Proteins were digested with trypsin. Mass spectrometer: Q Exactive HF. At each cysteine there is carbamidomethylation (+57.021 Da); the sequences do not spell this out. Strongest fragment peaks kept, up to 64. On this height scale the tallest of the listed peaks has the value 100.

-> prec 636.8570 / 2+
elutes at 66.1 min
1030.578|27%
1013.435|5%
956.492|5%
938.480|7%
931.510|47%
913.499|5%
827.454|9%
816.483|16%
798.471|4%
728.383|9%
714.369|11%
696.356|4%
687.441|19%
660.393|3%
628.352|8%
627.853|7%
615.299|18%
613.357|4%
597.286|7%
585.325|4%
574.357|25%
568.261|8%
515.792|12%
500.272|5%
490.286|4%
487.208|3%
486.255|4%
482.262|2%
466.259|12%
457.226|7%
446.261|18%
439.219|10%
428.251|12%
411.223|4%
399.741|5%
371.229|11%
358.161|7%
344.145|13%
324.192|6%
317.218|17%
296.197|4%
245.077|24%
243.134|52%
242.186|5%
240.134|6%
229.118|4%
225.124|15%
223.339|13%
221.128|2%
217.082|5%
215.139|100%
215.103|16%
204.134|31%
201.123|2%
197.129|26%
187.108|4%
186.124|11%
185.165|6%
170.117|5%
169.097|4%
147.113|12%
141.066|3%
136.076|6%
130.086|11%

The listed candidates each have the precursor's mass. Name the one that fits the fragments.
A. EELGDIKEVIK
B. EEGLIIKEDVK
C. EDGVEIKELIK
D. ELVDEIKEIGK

Option D, ELVDEIKEIGK. Ion matches (b and y): 1 for A, 1 for B, 2 for C and 15 for D.

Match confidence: 0.99
Identified fragments: y1-NH3 at 130.086 | y1 at 147.113 | y2-H2O at 186.124 | y2-NH3 at 187.108 | y2 at 204.134 | VD internal at 215.103 | a2 at 215.139 | DE-CO internal at 217.082 | b2-H2O at 225.124 | IK internal at 242.186 | b2 at 243.134 | DE internal at 245.077 | y3 at 317.218 | b3-H2O at 324.192 | VDE internal at 344.145 | DEI internal at 358.161 | EIK internal at 371.229 | y7-H2O^2+ at 399.741 | y4-H2O at 428.251 | b4-H2O at 439.219 | y4 at 446.261 | b4 at 457.226 | y8^2+ at 466.259 | DEIK internal at 486.255 | EIKE internal at 500.272 | y9^2+ at 515.792 | b5-H2O at 568.261 | y5 at 574.357 | precursor-H2O^2+ at 627.853 | precursor-H2O^2+ 13C at 628.352 | y6 at 687.441 | y7-H2O at 798.471 | y7 at 816.483 | b7 at 827.454 | y8-H2O at 913.499 | y8 at 931.510 | b8-H2O at 938.480 | b8 at 956.492 | y9 at 1030.578